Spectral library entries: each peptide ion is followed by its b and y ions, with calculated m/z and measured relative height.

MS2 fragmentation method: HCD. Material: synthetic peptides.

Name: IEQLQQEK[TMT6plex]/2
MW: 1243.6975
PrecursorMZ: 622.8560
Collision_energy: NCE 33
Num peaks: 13
243.134 35 b2+
371.193 98 b3+
376.276 68 y1+
381.221 4 y4++
437.763 4 y5++
484.277 24 b4+
501.793 5 y6++
505.318 72 y2+
612.335 3 b5+
633.377 100 y3+
761.435 86 y4+
874.520 50 y5+
1002.578 10 y6+

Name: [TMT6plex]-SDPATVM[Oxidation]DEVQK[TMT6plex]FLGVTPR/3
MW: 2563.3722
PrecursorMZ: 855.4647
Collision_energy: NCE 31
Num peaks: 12
175.119 7 y1+
272.172 14 y2+
373.219 7 y3+
432.229 100 b2+
529.309 7 y5+
687.427 14 y10++
701.367 7 b5+
751.948 36 y11++
789.462 14 y7+
800.435 7 b6+
1062.497 14 b8+
1067.082 57 y17++

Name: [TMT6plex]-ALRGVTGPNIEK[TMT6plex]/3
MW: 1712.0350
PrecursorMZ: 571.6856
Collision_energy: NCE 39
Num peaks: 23
285.700 11 b3++
301.207 11 b1+
314.211 7 b4++
376.276 70 y1+
414.269 15 b6++
415.253 19 y5++
442.779 22 b7++
491.306 11 b8++
505.318 100 y2+
548.327 74 b9++
570.393 4 b3+
604.869 22 b10++
618.402 44 y3+
669.391 37 b11++
706.925 7 y11++
726.482 4 b5+
732.445 26 y4+
827.530 7 b6+
829.498 15 y5+
884.552 11 b7+
886.520 15 y6+
987.567 7 y7+
1095.647 15 b9+

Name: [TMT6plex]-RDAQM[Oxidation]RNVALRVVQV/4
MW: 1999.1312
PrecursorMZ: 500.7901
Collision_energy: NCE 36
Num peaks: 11
118.086 2 y1+
193.639 1 b1++
251.153 7 b2++
335.182 1 b6+++
373.196 1 b7+++
442.290 1 y8++
501.298 100 b2+
577.362 2 y10++
585.672 1 b13+++
628.358 2 b14+++
784.504 1 y7+